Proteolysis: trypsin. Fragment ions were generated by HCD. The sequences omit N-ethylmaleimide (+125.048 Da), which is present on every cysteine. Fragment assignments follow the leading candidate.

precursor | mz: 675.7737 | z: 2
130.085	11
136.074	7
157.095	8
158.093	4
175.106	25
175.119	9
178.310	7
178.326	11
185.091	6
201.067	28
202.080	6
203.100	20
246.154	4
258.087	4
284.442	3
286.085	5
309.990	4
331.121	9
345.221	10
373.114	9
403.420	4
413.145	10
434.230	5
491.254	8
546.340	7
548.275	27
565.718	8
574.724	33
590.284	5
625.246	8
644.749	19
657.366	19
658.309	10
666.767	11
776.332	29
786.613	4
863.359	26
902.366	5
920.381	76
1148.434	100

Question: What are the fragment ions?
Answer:
y_1-NH3: 158.093
a_2: 175.106
y_1: 175.119
b_2-H2O: 185.091
b_2: 203.100
int. CG-CO: 258.087
int. CG: 286.085
int. CGS: 373.114
b_3-H2O: 413.145
y_4: 434.230
y_5: 491.254
y_6: 548.275
y_10-H2O++: 565.718
y_10++: 574.724
y_11++: 625.246
prec-H2O++: 666.767
y_7: 776.332
y_8: 863.359
y_9-H2O: 902.366
y_9: 920.381
y_10: 1148.434

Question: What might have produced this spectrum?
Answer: TTCGSCGGTGTR (very high, 99%)

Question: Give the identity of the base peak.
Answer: m/z 1148.434 is labelled y_10, which refers to the last 10 residues (CGSCGGTGTR), charge 1+.

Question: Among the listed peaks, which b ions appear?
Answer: b2.

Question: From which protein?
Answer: DnaJ homolog 1, mitochondrial (RHTO0S_02e11342g, A0A061AHV9, Rhodotorula toruloides), residues 255 to 266 (not unique: other genes encoding it, 3).

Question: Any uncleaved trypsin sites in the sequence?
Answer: The peptide contains none.